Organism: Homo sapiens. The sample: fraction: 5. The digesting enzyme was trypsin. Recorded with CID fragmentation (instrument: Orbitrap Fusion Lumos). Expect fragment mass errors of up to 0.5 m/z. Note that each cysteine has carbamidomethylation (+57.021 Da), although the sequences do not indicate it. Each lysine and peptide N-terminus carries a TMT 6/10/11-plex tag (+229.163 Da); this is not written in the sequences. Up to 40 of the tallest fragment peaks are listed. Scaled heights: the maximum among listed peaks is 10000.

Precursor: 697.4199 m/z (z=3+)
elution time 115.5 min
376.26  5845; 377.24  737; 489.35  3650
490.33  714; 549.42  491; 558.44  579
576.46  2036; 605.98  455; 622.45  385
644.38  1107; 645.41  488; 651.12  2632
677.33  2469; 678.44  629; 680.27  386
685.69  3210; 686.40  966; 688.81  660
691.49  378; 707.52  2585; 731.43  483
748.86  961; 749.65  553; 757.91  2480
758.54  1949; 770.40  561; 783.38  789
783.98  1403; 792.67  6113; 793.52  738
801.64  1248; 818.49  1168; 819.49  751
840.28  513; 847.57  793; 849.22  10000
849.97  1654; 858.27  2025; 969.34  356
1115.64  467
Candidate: ISTISSPSLQGLTSLK - 99%
PTMs: only the fixed ones
Calculated mass: 2089.2400 Da
Precursor mass error: -1.0 ppm
Intensity explained: 78%
Bond coverage: 10 of 15
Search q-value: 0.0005
From protein: Leucine-rich repeat transmembrane protein FLRT3 (FLRT3, Q9NZU0)
Species: Homo sapiens
Precursor neutral mass: 2089.238 Da
Residues whose order the peaks leave open: I1-I4, P7-L9
Ion assignments: 376.26 = y1, 377.24 = y1 13C, 489.35 = y2, 490.33 = y2 13C, 549.42 = b9-18(2+), 576.46 = y3, 622.45 = b10(2+), 644.38 = b4, 645.41 = b4 13C, 651.12 = b11(2+), 677.33 = y4, 678.44 = y4 13C, 680.27 = y11(2+), 691.49 = prec-18(3+), 707.52 = b12(2+), 731.43 = b5, 748.86 = b13-18(2+), 757.91 = b13(2+), 792.67 = b14-18(2+), 801.64 = b14(2+), 818.49 = b6, 819.49 = b6 13C, 847.57 = y6, 849.22 = b15-18(2+), 858.27 = b15(2+), 1115.64 = b9